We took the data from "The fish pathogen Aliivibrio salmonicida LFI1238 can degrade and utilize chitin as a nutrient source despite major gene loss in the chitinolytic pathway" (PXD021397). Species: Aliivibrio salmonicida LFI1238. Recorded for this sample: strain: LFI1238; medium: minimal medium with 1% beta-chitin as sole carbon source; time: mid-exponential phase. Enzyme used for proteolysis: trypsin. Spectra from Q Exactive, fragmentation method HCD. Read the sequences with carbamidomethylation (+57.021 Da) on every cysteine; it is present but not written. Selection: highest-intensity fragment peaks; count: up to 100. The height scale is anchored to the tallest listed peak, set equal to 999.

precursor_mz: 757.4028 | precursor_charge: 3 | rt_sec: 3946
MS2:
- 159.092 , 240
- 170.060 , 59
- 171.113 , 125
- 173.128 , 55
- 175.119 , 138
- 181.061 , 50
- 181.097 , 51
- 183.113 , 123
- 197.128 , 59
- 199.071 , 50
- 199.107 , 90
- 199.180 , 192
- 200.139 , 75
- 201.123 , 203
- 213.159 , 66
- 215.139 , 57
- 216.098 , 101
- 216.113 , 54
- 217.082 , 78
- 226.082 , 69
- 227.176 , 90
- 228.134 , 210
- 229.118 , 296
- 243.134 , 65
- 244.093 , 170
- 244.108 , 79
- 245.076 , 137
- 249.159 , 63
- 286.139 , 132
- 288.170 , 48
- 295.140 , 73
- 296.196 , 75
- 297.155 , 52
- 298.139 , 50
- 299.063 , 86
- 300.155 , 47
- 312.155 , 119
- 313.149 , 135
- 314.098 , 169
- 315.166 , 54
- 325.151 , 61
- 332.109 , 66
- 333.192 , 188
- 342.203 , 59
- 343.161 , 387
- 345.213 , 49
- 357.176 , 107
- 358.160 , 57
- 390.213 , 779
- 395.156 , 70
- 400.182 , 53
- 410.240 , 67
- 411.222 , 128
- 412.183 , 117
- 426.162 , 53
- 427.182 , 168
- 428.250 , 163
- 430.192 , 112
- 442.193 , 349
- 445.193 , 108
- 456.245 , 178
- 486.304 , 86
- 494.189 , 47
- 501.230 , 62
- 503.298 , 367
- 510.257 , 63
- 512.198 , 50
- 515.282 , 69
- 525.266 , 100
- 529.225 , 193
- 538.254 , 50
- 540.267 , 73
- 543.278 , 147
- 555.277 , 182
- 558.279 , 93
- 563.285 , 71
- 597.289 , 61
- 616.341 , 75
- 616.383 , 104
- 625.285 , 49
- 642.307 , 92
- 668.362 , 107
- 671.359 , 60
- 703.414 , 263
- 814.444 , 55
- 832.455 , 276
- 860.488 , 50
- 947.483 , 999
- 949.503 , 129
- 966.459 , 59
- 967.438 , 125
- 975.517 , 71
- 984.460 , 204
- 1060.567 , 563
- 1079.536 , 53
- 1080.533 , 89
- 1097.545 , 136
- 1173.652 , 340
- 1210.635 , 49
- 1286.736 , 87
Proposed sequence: GGLDLSPTNELLIDESLIGWK - 99%
Molecular formula: C102H164N24O34; Bond coverage: 14 of 20; Protein's organism: Aliivibrio salmonicida
Matched peaks:
- 159.092: imm(W)
- 171.113: internal GL
- 173.128: internal LS-CO
- 181.097: internal PT-H2O
- 183.113: internal LS-H2O
- 199.071: internal ES-H2O
- 199.107: internal PT
- 199.180: internal LL-CO
- 200.139: a3
- 201.123: internal LS
- 215.139: internal EL-CO
- 216.098: internal TN
- 216.113: internal GW-CO
- 217.082: internal ES
- 226.082: internal NE-H2O
- 227.176: internal LL
- 228.134: b3
- 229.118: internal LD
- 243.134: internal EL
- 244.093: internal NE
- 244.108: internal GW
- 245.076: internal DE
- 286.139: internal GLD
- 295.140: internal PTN-H2O
- 313.149: internal PTN
- 314.098: internal DES-H2O
- 315.166: a4
- 325.151: b4-H2O
- 332.109: internal DES
- 333.192: y2
- 342.203: internal LDL
- 343.161: b4
- 357.176: internal NEL
- 358.160: internal IDE
- 390.213: y3
- 400.182: internal SPTN
- 428.250: a5
- 442.193: internal PTNE
- 445.193: internal IDES
- 456.245: b5
- 503.298: y4
- 515.282: a6
- 525.266: b6-H2O
- 543.278: b6
- 555.277: internal PTNEL
- 616.383: y5
- 668.362: internal PTNELL
- 703.414: y6
- 814.444: y7-H2O
- 832.455: y7
- 947.483: y8
- 966.459: b10-H2O
- 967.438: b10-NH3
- 984.460: b10
- 1060.567: y9
- 1079.536: b11-H2O
- 1097.545: b11
- 1173.652: y10
- 1210.635: b12
- 1286.736: y11